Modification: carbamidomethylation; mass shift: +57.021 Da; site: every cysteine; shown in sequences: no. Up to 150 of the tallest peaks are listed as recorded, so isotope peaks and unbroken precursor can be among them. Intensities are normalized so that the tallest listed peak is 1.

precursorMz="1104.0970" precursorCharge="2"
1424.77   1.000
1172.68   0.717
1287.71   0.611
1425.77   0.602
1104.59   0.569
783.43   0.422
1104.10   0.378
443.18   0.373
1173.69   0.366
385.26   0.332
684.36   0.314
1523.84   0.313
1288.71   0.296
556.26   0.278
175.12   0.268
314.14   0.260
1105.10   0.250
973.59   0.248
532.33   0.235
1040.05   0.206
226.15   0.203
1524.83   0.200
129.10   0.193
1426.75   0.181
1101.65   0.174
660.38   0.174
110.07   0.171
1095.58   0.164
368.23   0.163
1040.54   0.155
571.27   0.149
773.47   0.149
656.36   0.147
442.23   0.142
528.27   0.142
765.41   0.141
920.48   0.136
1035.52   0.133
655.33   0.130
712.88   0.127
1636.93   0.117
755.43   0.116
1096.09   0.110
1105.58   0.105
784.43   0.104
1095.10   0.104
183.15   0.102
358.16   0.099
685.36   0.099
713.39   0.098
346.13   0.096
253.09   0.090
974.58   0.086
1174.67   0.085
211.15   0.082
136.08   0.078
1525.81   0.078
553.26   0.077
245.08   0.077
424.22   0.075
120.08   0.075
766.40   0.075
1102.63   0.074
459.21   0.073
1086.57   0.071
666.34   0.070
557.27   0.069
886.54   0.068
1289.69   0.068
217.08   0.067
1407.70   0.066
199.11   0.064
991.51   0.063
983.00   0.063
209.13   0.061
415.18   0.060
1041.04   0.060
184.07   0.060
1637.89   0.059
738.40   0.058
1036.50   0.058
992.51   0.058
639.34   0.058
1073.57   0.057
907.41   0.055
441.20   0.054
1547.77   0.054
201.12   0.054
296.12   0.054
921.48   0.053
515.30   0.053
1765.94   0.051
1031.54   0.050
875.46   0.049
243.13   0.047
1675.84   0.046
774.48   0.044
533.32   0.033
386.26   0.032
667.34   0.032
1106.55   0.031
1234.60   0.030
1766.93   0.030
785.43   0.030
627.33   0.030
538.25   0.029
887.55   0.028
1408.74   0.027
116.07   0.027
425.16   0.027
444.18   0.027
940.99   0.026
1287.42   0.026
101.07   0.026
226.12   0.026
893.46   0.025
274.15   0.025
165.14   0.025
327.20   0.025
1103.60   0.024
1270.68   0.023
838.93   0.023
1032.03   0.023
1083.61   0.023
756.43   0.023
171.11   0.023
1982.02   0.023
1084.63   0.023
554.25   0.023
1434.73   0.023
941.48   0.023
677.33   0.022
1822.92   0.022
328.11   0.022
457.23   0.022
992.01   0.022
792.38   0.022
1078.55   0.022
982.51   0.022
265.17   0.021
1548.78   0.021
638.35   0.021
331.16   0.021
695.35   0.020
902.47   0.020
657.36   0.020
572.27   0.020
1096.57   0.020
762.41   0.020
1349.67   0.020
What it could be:
1) KPTDELVHDAQSLLQFPIR, confident
Mods: none
Chemical formula: C99H159N27O30
Error: +2.2 ppm
Share of listed intensity explained: 83%
Backbone bonds with an ion: 17 of 18
Protein match: CAP20-virulence factor (NCU03370, V5IN93)
Organism: Neurospora crassa
Measured neutral mass: 2206.179 Da
Identified fragments: 175.12 [y1]; 385.26 [y3]; 532.33 [y4]; 660.38 [y5]; 773.47 [y6]; 886.54 [y7]; 973.59 [y8]; 1101.65 [y9]; 1172.68 [y10]; 1287.71 [y11]; 1424.77 [y12]; 712.88 [y12(2+)]; 1523.84 [y13]; 762.41 [y13(2+)]; 1636.93 [y14]; 1765.94 [y15]; 940.99 [y16(2+)]; 1982.02 [y17]; 991.51 [y17(2+)]; 1040.05 [y18(2+)]; 226.15 [b2]; 327.20 [b3]; 442.23 [b4]; 571.27 [b5]; 684.36 [b6]; 783.43 [b7]; 920.48 [b8]; 1035.52 [b9]; 1106.55 [b10]; 1234.60 [b11]; 1434.73 [b13]; 1822.92 [b16]; 368.23 [y3-NH3]; 515.30 [y4-NH3]; 1270.68 [y11-NH3]; 982.51 [y17-H2O(2+)]; 983.00 [y17-NH3(2+)]; 1031.54 [y18-NH3(2+)]; 209.13 [b2-NH3]; 424.22 [b4-H2O]; 553.26 [b5-H2O]; 554.25 [b5-NH3]; 666.34 [b6-H2O]; 667.34 [b6-NH3]; 765.41 [b7-H2O]; 766.40 [b7-NH3]; 902.47 [b8-H2O]; 656.36 [a6]; 755.43 [a7]; 1078.55 [a10]; 1095.10 [prec-H2O(2+)]; 1095.58 [prec-NH3(2+)]; 1104.10 [prec(2+)]; 171.11 [PT-CO internal]; 183.15 [PI-CO internal]; 199.11 [PT internal]; 201.12 [SL internal]; 211.15 [PI internal]; 217.08 [TD internal]; 243.13 [EL internal]; 245.08 [DE internal]; 253.09 [HD internal]; 296.12 [PTD-H2O internal]; 314.14 [PTD internal]; 328.11 [TDE-H2O internal]; 346.13 [TDE internal]; 358.16 [DEL internal]; 443.18 [PTDE internal]; 459.21 [TDEL internal]; 556.26 [PTDEL internal]; 655.33 [PTDELV internal]; 101.07 [imm Q]; 110.07 [imm H]; 120.08 [imm F]; 386.26 [y3 M+1]; 444.18 [PTDE internal M+1]; 533.32 [y4 M+1]; 557.27 [PTDEL internal M+1]; 572.27 [b5 M+1]; 657.36 [a6 M+1]; 685.36 [b6 M+1]; 713.39 [y12(2+) M+1]; 756.43 [a7 M+1]; 784.43 [b7 M+1]; 887.55 [y7 M+1]; 941.48 [y16(2+) M+1]; 992.01 [y17(2+) M+1]; 1032.03 [y18-NH3(2+) M+1]; 1096.09 [prec-NH3(2+) M+1]; 1104.59 [prec(2+) M+1]; 1105.10 [prec(2+) M+2]; 1173.69 [y10 M+1]; 1288.71 [y11 M+1]; 1425.77 [y12 M+1]; 1524.83 [y13 M+1]; 1766.93 [y15 M+1]

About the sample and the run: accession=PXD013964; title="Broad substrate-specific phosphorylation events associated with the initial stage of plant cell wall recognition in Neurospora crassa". The biological material was derived from Neurospora crassa. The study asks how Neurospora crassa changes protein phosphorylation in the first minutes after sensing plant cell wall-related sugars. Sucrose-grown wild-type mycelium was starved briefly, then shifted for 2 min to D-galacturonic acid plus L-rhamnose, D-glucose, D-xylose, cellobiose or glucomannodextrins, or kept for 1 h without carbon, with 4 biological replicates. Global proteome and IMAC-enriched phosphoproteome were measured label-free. The sample: strain: FGSC 2489; genotype: wild type; medium: Vogel's salts, pre-grown on 2% sucrose; treatment: cellobiose; dose: 0.5%; time: 2 minute. The peptides result from digestion with trypsin. Run on Q Exactive.